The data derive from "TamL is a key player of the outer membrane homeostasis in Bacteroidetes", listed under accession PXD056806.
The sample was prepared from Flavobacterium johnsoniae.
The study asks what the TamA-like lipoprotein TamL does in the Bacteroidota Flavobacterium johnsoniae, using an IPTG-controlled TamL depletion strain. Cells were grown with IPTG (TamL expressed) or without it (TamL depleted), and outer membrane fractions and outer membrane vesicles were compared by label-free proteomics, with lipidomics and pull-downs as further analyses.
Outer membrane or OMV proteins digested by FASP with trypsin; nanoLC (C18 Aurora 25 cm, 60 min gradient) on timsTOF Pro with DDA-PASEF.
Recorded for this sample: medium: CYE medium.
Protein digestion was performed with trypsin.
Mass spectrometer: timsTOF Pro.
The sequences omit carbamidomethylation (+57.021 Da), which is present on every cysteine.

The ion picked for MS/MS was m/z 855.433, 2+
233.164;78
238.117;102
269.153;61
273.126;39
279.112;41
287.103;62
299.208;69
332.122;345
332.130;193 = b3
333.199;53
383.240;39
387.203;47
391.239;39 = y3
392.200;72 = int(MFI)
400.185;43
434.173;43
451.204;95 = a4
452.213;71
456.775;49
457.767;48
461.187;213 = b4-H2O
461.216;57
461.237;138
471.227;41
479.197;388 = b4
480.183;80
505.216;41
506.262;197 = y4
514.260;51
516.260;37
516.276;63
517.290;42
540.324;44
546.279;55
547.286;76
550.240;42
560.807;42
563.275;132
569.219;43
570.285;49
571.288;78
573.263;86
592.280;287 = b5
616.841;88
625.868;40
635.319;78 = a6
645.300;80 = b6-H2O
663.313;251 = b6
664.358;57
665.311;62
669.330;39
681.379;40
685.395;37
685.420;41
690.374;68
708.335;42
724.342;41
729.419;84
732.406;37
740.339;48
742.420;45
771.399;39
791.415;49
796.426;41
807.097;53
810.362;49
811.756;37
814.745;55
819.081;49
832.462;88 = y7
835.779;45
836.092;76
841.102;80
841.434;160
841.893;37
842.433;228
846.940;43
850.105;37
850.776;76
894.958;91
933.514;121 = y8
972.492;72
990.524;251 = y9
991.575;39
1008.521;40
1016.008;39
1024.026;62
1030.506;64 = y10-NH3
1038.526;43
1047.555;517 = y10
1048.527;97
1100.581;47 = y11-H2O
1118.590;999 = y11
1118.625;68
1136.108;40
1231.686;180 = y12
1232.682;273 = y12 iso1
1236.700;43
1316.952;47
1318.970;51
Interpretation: EAMFIAGGTNLVDLMK (prob. 99%)
Modifications: none; Elemental formula: C75H124N18O23S2; Theoretical neutral mass: 1708.8528 Da; Backbone bonds with an ion: 9 of 15; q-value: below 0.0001; Source protein: Molybdopterin dehydrogenase, FAD-binding (Fjoh_4201, A5FC65); Position in protein: 24-39; Organism: Flavobacterium johnsoniae; Measured neutral mass: 1708.851 Da; Order not fixed by the main ion series: E1-M3, N10-V12, L14-K16